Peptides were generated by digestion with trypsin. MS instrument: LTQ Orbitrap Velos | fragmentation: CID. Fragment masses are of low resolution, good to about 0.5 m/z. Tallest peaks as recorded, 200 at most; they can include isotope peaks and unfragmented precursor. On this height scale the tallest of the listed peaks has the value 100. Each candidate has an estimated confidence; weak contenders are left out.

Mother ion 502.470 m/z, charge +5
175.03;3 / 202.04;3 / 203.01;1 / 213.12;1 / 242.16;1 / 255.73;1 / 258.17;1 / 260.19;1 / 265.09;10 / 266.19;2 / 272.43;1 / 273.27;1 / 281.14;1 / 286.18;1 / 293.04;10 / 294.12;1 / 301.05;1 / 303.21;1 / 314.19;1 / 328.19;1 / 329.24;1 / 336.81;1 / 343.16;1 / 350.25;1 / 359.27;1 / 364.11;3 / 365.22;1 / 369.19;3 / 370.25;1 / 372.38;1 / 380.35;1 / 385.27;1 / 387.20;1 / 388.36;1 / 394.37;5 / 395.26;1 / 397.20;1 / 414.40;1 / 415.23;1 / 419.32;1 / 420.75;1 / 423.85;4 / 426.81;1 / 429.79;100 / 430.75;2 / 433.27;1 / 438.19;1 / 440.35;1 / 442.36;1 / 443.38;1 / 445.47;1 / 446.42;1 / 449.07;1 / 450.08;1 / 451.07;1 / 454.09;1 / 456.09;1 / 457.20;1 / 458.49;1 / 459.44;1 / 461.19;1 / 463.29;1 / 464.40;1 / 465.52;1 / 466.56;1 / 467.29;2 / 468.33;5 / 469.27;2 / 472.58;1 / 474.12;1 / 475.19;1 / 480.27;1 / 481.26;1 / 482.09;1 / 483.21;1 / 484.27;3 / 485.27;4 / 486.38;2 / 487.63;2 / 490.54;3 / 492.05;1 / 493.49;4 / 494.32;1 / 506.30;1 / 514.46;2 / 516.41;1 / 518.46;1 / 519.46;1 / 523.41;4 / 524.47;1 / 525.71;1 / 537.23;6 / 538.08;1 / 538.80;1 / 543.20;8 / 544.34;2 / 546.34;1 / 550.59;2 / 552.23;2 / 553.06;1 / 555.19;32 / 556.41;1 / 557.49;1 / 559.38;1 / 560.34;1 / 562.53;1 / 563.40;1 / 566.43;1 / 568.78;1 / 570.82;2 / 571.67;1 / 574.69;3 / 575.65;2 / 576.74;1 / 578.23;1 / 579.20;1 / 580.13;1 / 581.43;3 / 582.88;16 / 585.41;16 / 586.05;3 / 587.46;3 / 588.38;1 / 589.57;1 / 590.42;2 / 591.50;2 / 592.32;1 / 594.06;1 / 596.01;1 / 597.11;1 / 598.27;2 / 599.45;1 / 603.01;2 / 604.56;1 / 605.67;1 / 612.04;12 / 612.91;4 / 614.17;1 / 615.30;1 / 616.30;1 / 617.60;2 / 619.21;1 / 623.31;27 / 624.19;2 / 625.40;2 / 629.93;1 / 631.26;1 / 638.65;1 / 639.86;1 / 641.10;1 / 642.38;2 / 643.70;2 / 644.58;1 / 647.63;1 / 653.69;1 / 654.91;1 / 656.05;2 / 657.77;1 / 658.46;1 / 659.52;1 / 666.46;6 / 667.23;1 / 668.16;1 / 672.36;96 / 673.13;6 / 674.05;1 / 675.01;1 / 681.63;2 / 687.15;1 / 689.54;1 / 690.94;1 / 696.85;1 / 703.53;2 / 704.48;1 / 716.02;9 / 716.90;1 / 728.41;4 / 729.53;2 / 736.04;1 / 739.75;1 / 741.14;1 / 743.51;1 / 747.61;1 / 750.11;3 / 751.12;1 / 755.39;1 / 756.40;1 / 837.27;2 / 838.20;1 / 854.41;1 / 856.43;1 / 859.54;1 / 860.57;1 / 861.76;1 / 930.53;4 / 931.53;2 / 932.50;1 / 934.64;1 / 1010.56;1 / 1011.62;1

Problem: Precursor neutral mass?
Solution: Result 2507.314 Da; calc: (m/z − 1.00728) × 5.

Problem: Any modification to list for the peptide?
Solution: Modifications to report: none.

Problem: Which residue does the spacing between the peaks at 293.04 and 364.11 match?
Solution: With a residue mass of 71.04, alanine (A) matches the gap of 71.07.

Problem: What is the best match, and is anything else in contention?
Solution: YEAMFIVRPDLKEEDKNAVLK
Chance of being right: 99%

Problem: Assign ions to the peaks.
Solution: y6 (672.36), y7 2+ (394.37), y9 2+ (523.41), y10 2+ (587.46), y11 3+ (429.79), y13 2+ (750.11), y15 3+ (585.41), y16 3+ (623.31), y18 3+ (716.02), b2 (293.04), b3 (364.11), b10 2+ (612.04), a2 (265.09), b3 isotope (365.22)

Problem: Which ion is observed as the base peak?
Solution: The signal at m/z 429.79 is annotated y11 3+: the last 11 residues (LKEEDKNAVLK), charge 3+.